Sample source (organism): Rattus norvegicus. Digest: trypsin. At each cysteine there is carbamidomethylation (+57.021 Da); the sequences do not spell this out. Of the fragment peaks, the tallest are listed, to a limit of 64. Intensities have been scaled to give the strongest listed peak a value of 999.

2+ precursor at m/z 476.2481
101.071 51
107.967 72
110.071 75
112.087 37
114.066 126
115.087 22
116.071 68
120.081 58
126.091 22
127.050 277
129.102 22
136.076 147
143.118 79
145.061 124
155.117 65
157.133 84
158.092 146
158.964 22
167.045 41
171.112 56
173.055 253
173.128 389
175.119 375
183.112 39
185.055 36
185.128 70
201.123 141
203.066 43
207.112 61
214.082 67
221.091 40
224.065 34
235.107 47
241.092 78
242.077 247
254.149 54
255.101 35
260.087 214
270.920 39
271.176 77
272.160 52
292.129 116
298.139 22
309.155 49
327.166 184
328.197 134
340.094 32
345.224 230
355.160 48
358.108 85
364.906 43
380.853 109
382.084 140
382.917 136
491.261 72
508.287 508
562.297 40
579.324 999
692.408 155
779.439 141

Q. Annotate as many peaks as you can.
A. 175.119 y1 +R, 345.224 y3 +GL, 508.287 y4 +Y, 579.324 y5 +A, 692.408 y6 +L, 779.439 y7 +S, 173.055 b2 +GD, 260.087 b3 +S, 158.092 y1-NH3, 271.176 y2-NH3, 328.197 y3-NH3, 491.261 y4-NH3, 562.297 y5-NH3, 242.077 b3-H2O, 355.160 b4-H2O, 145.061 a2, 143.118 internal GL-CO, 157.133 internal LA-CO, 171.112 internal GL, 173.128 internal SL-CO, 183.112 internal SL-H2O, 185.055 internal DS-H2O, 185.128 internal LA, 201.123 internal SL, 203.066 internal DS, 207.112 internal AY-CO, 221.091 internal YG, 235.107 internal AY, 254.149 internal SLA-H2O, 272.160 internal SLA, 292.129 internal AYG, 112.087 immonium R-NH3, 136.076 immonium Y

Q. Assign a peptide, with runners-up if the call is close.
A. GDSLAYGLR 0.99

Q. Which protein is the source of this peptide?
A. Osteopontin (Spp1, P08721), residues 145 to 153.